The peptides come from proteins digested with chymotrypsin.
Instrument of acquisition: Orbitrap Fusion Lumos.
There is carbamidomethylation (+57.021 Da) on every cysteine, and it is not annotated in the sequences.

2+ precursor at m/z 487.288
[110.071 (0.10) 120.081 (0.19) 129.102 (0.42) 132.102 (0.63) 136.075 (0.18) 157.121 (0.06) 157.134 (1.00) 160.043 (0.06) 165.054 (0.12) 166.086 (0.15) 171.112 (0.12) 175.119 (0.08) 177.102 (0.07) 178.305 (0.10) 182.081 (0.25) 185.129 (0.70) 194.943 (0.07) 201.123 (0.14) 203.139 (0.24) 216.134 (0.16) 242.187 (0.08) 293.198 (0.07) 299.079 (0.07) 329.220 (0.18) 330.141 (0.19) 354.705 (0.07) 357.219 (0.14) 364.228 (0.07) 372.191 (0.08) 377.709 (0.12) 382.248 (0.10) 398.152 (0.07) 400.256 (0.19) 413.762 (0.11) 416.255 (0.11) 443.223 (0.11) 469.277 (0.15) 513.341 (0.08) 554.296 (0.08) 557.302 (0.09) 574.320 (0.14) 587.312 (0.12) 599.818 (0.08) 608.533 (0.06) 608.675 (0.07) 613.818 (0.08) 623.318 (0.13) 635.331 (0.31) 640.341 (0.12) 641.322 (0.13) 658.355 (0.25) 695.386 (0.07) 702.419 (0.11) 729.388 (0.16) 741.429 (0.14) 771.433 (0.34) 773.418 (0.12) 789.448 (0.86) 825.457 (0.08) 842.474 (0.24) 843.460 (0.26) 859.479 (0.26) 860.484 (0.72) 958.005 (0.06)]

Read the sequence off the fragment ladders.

The precursor has m/z 487.288 and charge 2+, which gives a neutral mass of 972.561 Da.

The y ladder begins at 19.018 (water plus a proton) and is read from the C-terminus:
y1 132.102: +113.084 = L/I
y2 203.139: +71.037 = A
y(n) 574.320: +371.181 = a gap that this step does not resolve
y(n) 702.419: +128.099 = K
y(n) 789.448: +87.029 = S
y(n) 860.484: +71.036 = A
Between the last y ion and the whole peptide (MH+): 113.08 = L/I

b ions in order from the N-terminus, measured from a proton (1.007):
b2 185.129: +184.122 = tentatively A + L/I, order unknown
b4 400.256: +215.127 = tentatively K + S, order unknown
b5 513.341: +113.085 = L/I
b(n) 771.433: +258.092 = a gap consistent with E + E
b(n) 842.474: +71.041 = A
What is left from the last b ion to MH+ less water: 113.08 = L/I

Reading, N- to C-terminus: LASKL<258.092>AL (unresolved stretches are given as masses). Read L as L or I.

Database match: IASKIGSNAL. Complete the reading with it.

258.092 Da is GSN, whose residues add up to 258.096.
Total: 972.560 Da calculated, 972.561 Da from the precursor.

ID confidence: firm
Matched peaks: 132.102: y1 | 157.134: a2 | 171.112: int. IG | 185.129: b2 | 203.139: y2 | 216.134: int. SK | 242.187: int. KI | 329.220: int. SKI | 330.141: int. GSNA | 372.191: int. IGSN | 377.709: b8-NH3^2 | 382.248: b4-H2O | 400.256: b4 | 443.223: y5-H2O | 513.341: b5 | 574.320: y6 | 702.419: y7 | 771.433: b8 | 789.448: y8 | 842.474: b9 | 843.460: y9-NH3 | 860.484: y9